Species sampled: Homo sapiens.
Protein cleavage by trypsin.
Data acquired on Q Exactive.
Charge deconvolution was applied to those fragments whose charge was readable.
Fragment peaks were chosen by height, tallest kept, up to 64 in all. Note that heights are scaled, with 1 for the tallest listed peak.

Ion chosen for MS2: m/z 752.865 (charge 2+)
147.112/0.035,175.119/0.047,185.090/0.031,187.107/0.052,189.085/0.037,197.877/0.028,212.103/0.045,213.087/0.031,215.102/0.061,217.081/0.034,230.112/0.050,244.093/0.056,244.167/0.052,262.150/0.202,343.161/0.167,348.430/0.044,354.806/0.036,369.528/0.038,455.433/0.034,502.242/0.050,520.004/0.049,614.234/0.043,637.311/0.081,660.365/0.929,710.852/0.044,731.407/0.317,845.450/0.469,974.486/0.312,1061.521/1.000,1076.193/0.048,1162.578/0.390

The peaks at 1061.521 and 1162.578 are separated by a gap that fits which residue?
The step is 101.057; threonine (T) has residue mass 101.048 and matches it.

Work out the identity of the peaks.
[(175.119, "y1 +R"), (262.150, "y2 +S"), (660.365, "y6"), (731.407, "y7 +A"), (845.450, "y8 +N"), (974.486, "y9 +E"), (1061.521, "y10 +S"), (1162.578, "y11 +T"), (215.102, "b2 +VD"), (343.161, "b3 +Q"), (637.311, "y12-NH3^2+"), (187.107, "a2"), (189.085, "int. TS"), (212.103, "int. QT-H2O"), (217.081, "int. SE"), (230.112, "int. QT"), (244.093, "int. DQ")]

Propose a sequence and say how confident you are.
VDQTSENAPTTVSR [very high]